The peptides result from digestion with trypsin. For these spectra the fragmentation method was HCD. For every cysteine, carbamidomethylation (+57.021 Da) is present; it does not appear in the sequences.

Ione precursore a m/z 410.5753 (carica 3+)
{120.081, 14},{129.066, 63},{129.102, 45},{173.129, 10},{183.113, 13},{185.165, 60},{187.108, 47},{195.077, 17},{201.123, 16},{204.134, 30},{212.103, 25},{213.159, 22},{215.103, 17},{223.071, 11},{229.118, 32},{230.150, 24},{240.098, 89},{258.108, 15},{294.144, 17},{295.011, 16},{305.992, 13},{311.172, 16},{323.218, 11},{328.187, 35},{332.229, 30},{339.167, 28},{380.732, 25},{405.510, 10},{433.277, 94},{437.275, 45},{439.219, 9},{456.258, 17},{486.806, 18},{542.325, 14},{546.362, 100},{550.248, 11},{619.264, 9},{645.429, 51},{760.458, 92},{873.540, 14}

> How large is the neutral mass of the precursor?
1228.704 Da [(m/z − 1.00728) × 3].

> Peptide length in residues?
Number of residues: 11.

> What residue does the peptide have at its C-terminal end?
That is lysine (K).

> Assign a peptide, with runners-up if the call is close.
EQVLDVLTKGK
Estimated confidence: 0.99
Competing matches: none in contention

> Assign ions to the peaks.
y1-H2O 129.102; int VL-CO 185.165; y2-NH3 187.108; int LD-CO 201.123; y2 204.134; int VL 213.159; int DV 215.103; int LD 229.118; int TK 230.150; b2-H2O 240.098; b2 258.108; y6 2+ 323.218; int VLD 328.187; y3 332.229; b3-H2O 339.167; y7 2+ 380.732; y4 433.277; y8 2+ 437.275; y9 2+ 486.806; y10-NH3 2+ 542.325; y5 546.362; y6 645.429; y7 760.458; y8 873.540

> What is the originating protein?
NAD-capped RNA hydrolase NUDT12 (NUDT12, Q9BQG2), residues 425 to 435.

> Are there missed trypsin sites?
Total missed: 1 (after K9).

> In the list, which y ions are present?
y2, y3, y4, y5, y6, y7, y8 and y9.

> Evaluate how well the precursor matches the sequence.
The calculated m/z is 410.5748, so the error is +1.1 ppm.